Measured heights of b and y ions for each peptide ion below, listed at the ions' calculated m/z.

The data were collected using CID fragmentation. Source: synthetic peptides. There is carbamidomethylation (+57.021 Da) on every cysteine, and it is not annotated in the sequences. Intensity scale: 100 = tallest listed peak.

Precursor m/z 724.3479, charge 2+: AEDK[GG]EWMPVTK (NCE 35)
248.1605 10 y2
316.1139 3 b3
347.2289 2 y3
444.2816 100 y4
445.7257 1 y7^2
502.7108 1 b7^2
558.2518 12 b4
566.7946 17 y8^2
575.3221 34 y5
600.7713 2 b9^2
624.3081 38 y9^2
651.2952 5 b10^2
687.2944 22 b5
761.4014 37 y6
873.3737 21 b6
890.4440 28 y7
1004.4142 84 b7
1101.4669 3 b8
1132.5819 3 y8
1200.5354 11 b9
1247.6089 5 y9
1301.5830 11 b10

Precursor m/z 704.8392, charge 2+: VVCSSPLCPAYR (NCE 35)
338.1823 3 y2
359.1747 12 b3
390.1971 1 y6^2
446.2068 4 b4
482.2395 1 y8^2
506.2722 39 y4
533.2388 16 b5
605.7708 72 y10^2
630.2916 2 b6
655.3050 4 y11^2
666.3028 12 y5
743.3756 5 b7
779.3868 2 y6
876.4396 100 y7
903.4063 19 b8
963.4717 19 y8
1050.5037 21 y9
1071.4962 2 b10
1210.5343 8 y10
1234.5594 5 b11

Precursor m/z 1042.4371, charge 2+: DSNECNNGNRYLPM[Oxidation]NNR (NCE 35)
647.2930 8 y5
682.8281 1 y11^2
739.8495 1 y12^2
760.3770 2 y6
819.8648 12 y13^2
884.3861 3 y14^2
923.4404 4 y7
941.4076 3 y15^2
984.9236 100 y16^2
1161.4337 3 b10
1324.4971 2 b11
1437.5812 14 b12

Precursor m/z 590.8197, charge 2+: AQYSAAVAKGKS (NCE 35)
200.1030 38 b2
291.1663 5 y3
330.7056 3 y7^2
363.1663 17 b3
366.2242 3 y8^2
409.7402 2 y9^2
419.2613 29 y4
450.1983 2 b4
474.2509 7 b10^2
490.2984 52 y5
491.2718 62 y10^2
521.2354 14 b5
538.2984 76 b11^2
555.3011 44 y11^2
660.4039 59 y7
691.3409 22 b7
731.4410 30 y8
762.3781 9 b8
818.4730 54 y9
890.4730 2 b9
947.4945 3 b10
981.5364 100 y10

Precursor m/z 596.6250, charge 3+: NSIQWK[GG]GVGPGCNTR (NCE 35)
202.0822 8 b2
276.1666 3 y2
304.1345 1 y5^2
315.1663 39 b3
352.6609 69 y6^2
381.1716 93 y7^2
390.2096 7 y3
430.7058 10 y8^2
436.2247 5 b6^2
443.2249 18 b4
459.2165 49 y9^2
464.7354 7 b7^2
514.2696 17 b8^2
542.7803 22 b9^2
550.2402 14 y4
580.2855 42 y10^2
591.3067 3 b10^2
607.2617 15 y5
619.8174 6 b11^2
629.3042 16 b5
673.3251 89 y11^2
699.8328 8 b12^2
704.3145 56 y6
737.3544 100 y12^2
756.8542 2 b13^2
761.3359 55 y7
793.8964 83 y13^2
807.3781 3 b14^2
837.4125 10 y14^2
860.4043 6 y8
871.4421 14 b6
917.4258 9 y9
928.4636 6 b7
1027.5320 20 b8
1084.5535 12 b9

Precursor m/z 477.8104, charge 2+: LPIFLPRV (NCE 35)
211.1441 14 b2
324.2282 7 b3
371.2401 17 y3
372.7420 8 y6^2
419.2709 4 b7^2
421.2683 100 y7^2
471.2966 2 b4
484.3242 17 y4
584.3807 5 b5
631.3926 44 y5
744.4767 27 y6
841.5294 3 y7

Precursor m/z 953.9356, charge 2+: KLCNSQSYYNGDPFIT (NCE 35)
477.2708 22 y4
516.2599 1 b4
592.2977 2 y5
603.2919 3 b5
649.3192 3 y6
715.8039 1 b12^2
731.3505 9 b6
763.3621 7 y7
764.3303 9 b13^2
818.3825 7 b7
837.8645 31 b14^2
894.4065 100 b15^2
926.4254 12 y8
981.4459 18 b8
1089.4888 4 y9
1144.5092 27 b9
1176.5208 4 y10
1258.5521 8 b10
1304.5793 1 y11
1315.5736 3 b11
1391.6113 1 y12
1430.6005 37 b12
1505.6543 1 y13
1674.7217 1 b14

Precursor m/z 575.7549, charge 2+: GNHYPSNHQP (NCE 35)
244.1292 1 y2
291.6352 4 y5^2
309.1306 6 b3
381.1881 1 y3
454.1939 6 b8^2
472.1939 16 b4
490.2227 14 y8^2
495.2310 2 y4
518.2232 100 b9^2
547.2441 2 y9^2
679.3158 25 y6
770.3217 1 b7
842.3792 7 y7
907.3806 5 b8

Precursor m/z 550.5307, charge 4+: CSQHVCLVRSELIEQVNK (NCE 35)
244.6450 5 y4^2
248.0699 4 b2
257.0974 2 b4^2
261.1557 12 y2
306.6316 4 b5^2
309.1663 2 y5^2
360.2242 11 y3
365.7083 5 y6^2
376.1285 4 b3
386.6469 5 b6^2
405.8946 2 y10^3
409.8622 2 b10^3
422.2504 1 y7^2
438.9174 1 y11^3
443.1889 3 b7^2
452.8764 9 b11^3
476.6121 2 y12^3
488.2827 21 y4
490.5711 11 b12^3
492.7231 3 b8^2
513.1874 17 b4
528.2658 9 b13^3
530.2877 8 y9^2
562.9784 10 y14^3
571.2800 10 b14^3
608.3383 13 y10^2
612.2559 5 b5
614.2897 4 b10^2
617.3253 53 y5
651.3509 17 y16^3
657.8724 14 y11^2
678.8110 29 b11^2
680.3616 14 y17^3
685.0033 2 b17^3
714.4145 28 y12^2
730.4094 20 y6
735.3530 100 b12^2
772.2865 3 b6
791.8951 36 b13^2
794.4298 40 y13^2
843.4935 8 y7
856.4164 14 b14^2
885.3705 1 b7
912.4935 6 y15^2
920.4456 10 b15^2
969.9799 2 b16^2